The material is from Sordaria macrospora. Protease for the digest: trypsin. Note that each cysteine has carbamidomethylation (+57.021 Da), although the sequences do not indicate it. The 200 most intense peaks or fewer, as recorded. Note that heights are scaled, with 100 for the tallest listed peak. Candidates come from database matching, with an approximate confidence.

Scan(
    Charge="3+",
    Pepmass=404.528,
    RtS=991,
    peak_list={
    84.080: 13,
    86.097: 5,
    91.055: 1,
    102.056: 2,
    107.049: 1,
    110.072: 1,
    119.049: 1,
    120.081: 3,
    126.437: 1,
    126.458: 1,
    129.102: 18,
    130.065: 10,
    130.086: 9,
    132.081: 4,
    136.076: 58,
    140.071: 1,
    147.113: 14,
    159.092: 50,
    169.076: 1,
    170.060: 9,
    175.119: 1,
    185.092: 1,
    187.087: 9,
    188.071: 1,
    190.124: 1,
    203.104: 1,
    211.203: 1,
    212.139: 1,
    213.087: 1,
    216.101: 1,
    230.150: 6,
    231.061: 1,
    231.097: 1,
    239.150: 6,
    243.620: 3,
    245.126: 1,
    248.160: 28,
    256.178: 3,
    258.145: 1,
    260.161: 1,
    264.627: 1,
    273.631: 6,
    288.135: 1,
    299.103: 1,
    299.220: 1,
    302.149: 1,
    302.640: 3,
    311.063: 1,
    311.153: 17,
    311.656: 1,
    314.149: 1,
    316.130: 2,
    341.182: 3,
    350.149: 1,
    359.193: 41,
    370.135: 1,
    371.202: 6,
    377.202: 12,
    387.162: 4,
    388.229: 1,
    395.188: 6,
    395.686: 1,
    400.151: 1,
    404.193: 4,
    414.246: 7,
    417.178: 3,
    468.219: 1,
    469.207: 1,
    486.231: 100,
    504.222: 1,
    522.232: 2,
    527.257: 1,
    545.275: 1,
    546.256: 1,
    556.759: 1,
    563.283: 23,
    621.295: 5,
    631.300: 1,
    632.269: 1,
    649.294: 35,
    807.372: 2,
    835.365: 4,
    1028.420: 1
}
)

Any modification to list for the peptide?
None.

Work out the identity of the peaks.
[(147.11, "y1"), (248.16, "y2"), (377.20, "y3"), (563.28, "y4"), (556.76, "y8++"), (256.18, "b2"), (371.20, "b3"), (486.23, "b4"), (243.62, "b4++"), (649.29, "b5"), (835.37, "b6"), (129.10, "y1-H2O"), (130.09, "y1-NH3"), (230.15, "y2-H2O"), (359.19, "y3-H2O"), (545.28, "y4-H2O"), (546.26, "y4-NH3"), (273.63, "y4-NH3++"), (239.15, "b2-NH3"), (120.08, "b2-NH3++"), (468.22, "b4-H2O"), (469.21, "b4-NH3"), (632.27, "b5-NH3"), (621.30, "a5"), (203.10, "int(ET-CO)"), (213.09, "int(ET-H2O)"), (231.06, "int(DD)"), (231.10, "int(ET)"), (288.14, "int(WE-CO)"), (316.13, "int(WE)"), (350.15, "int(YW)"), (387.16, "int(RDD)"), (417.18, "int(WET)"), (84.08, "imm(K-NH3)"), (102.06, "imm(E)"), (136.08, "imm(Y)"), (159.09, "imm(W)")]

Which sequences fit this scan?
VRDDYWETK
Assignment confidence: almost certain, 99%
Not ruled out: none

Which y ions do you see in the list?
y1, y2, y3, y4 and y8.